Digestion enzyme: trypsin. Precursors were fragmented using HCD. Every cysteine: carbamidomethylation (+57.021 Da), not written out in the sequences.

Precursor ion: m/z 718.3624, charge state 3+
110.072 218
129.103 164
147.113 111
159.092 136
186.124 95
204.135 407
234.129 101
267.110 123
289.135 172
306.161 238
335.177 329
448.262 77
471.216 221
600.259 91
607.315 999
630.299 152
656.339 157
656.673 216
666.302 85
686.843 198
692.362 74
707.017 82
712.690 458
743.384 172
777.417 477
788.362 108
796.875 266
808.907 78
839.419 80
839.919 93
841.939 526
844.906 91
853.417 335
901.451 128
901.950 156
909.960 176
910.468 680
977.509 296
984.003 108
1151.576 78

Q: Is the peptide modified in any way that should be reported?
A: None to report.

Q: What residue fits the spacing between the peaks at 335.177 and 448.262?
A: Gap of 113.085 observed, consistent with residue mass 113.084 for leucine or isoleucine (L/I).

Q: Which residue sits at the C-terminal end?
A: K = lysine.

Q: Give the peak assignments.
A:
* 147.113 = y1
* 204.135 = y2
* 335.177 = y3
* 448.262 = y4
* 692.362 = y12 2+
* 777.417 = y14 2+
* 841.939 = y15 2+
* 910.468 = y16 2+
* 607.315 = y16 3+
* 984.003 = y17 2+
* 656.339 = y17 3+
* 471.216 = b3
* 600.259 = b4
* 796.875 = b13 2+
* 853.417 = b14 2+
* 909.960 = b15 2+
* 129.103 = y1-H2O
* 186.124 = y2-H2O
* 901.950 = y16-NH3 2+
* 788.362 = b13-NH3 2+
* 844.906 = b14-NH3 2+
* 901.451 = b15-NH3 2+
* 306.161 = a2
* 712.690 = parent-NH3 3+
* 267.110 = internal HE
* 110.072 = H immonium
* 159.092 = W immonium
* 656.673 = y17 3+ isotope

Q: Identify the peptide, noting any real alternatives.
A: WFHEGLSRHQAENLLMGK
Probability: 0.99